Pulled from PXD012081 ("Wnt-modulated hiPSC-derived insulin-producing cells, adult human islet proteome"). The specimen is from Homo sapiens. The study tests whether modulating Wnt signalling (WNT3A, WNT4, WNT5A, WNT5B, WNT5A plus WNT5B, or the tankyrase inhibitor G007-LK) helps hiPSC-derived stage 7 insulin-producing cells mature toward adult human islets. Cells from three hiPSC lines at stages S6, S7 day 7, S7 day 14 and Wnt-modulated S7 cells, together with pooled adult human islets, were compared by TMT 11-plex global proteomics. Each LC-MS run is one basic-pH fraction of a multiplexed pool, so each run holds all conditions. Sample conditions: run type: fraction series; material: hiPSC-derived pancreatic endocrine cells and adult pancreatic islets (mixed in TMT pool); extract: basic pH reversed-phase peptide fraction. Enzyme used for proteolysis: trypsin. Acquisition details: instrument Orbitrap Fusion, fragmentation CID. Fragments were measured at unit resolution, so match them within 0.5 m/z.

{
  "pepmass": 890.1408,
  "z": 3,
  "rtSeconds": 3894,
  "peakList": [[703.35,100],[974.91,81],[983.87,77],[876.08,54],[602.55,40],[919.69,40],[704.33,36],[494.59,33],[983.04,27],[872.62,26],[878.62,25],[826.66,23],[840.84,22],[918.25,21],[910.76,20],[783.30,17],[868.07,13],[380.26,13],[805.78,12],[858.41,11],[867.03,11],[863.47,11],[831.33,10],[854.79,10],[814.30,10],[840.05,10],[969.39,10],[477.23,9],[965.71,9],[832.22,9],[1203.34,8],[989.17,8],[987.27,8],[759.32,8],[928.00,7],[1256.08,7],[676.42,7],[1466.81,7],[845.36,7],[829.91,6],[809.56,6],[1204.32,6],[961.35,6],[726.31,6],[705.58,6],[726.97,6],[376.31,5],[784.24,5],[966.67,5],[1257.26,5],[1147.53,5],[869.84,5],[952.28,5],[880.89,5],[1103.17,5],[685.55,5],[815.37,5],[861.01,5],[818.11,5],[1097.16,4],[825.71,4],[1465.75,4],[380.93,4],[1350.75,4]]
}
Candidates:
#1 [TMT6plex]-GK[TMT6plex]DLDTDFTNNASQPETK[TMT6plex], very high, 99%
Modified residues: a TMT 6/10/11-plex tag on the N-terminus, a TMT 6/10/11-plex tag on K2 and a TMT 6/10/11-plex tag on K18
Elemental formula: C106[13C]12H189N26[15N]3O40
Theoretical neutral mass: 2667.3960 Da
Precursor mass error: +1.7 ppm
Share of listed intensity explained: 67%
Backbone bonds with an ion: 13 of 17
Organism: Homo sapiens
Residues whose order the peaks leave open: G1-D3, T6-D7, P15-E16
Peak identities: y4 at 703.35, b14-18^2 or b14-17^2 at 974.91, b14^2 at 983.87, b12^2 at 876.08, b7^2 at 602.55, b13^2 at 919.69, y4 iso1 at 704.33, b5^2 at 494.59, b4 at 872.62, b11^2 at 840.84, y6 at 918.25, b13-18^2 or b13-17^2 at 910.76, b10^2 at 783.30, b3^2 at 380.26, b12-18^2 at 867.03, y5 at 831.33, y5-17 at 814.30, b5-18 at 969.39, y2 at 477.23, b3 at 759.32, b9^2 at 726.31, y1 at 376.31, y5-17 iso1 at 815.37, y11 at 1465.75, b8 at 1350.75